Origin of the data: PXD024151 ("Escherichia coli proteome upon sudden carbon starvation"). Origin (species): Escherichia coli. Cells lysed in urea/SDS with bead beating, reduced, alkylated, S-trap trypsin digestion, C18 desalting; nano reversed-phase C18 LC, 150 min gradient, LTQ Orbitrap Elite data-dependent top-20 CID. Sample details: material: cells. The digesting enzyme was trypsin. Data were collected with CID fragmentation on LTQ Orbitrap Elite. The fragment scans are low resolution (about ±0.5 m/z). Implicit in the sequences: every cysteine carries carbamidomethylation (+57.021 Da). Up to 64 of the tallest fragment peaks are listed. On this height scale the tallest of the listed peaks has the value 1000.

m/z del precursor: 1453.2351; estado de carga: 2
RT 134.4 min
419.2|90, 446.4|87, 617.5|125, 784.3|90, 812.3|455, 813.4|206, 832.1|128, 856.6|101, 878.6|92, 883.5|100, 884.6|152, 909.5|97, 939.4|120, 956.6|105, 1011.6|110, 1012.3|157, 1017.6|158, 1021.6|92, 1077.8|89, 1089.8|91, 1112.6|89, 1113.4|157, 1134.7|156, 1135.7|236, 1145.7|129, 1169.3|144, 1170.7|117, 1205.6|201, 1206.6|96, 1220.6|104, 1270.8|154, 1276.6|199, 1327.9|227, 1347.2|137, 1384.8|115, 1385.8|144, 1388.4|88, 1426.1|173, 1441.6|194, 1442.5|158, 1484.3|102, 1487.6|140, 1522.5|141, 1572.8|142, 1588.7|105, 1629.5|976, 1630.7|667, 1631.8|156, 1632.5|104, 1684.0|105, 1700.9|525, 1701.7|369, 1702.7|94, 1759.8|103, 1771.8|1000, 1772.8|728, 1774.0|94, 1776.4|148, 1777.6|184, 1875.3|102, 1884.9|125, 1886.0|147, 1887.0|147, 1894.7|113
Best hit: AALEGADM[Oxidation]VFIAAGMGGGTGTGAAPVVAEVAK, 90%
Precursor error: +6.7 ppm
Explained intensity: 62%
Residues whose order the peaks leave open: A1-F10, T19-G20, G22-A23, P25-A28, E29-K32
Peak annotations:
419.2|90 unknown, 446.4|87 y4, 617.5|125 unknown, 784.3|90 unknown, 812.3|455 y8, 813.4|206 y8 13C, 832.1|128 unknown, 856.6|101 b9-H2O, 878.6|92 unknown, 883.5|100 y9, 884.6|152 unknown, 909.5|97 unknown, 939.4|120 unknown, 956.6|105 unknown, 1011.6|110 y11, 1012.3|157 unknown, 1017.6|158 unknown, 1021.6|92 b10, 1077.8|89 unknown, 1089.8|91 unknown, 1112.6|89 y12, 1113.4|157 unknown, 1134.7|156 b11, 1135.7|236 unknown, 1145.7|129 unknown, 1169.3|144 unknown, 1170.7|117 unknown, 1205.6|201 b12, 1206.6|96 b12 13C, 1220.6|104 unknown, 1270.8|154 y14, 1276.6|199 b13, 1327.9|227 y15, 1347.2|137 unknown, 1384.8|115 y16, 1385.8|144 unknown, 1388.4|88 unknown, 1426.1|173 unknown, 1441.6|194 y17, 1442.5|158 y17 13C, 1484.3|102 unknown, 1487.6|140 unknown, 1522.5|141 unknown, 1572.8|142 y18, 1588.7|105 unknown, 1629.5|976 y19, 1630.7|667 y19 13C, 1631.8|156 unknown, 1632.5|104 unknown, 1684.0|105 unknown, 1700.9|525 y20, 1701.7|369 y20 13C, 1702.7|94 unknown, 1759.8|103 unknown, 1771.8|1000 y21, 1772.8|728 y21 13C, 1774.0|94 unknown, 1776.4|148 unknown, 1777.6|184 unknown, 1875.3|102 unknown, 1884.9|125 y22, 1886.0|147 y22 13C, 1887.0|147 unknown, 1894.7|113 b21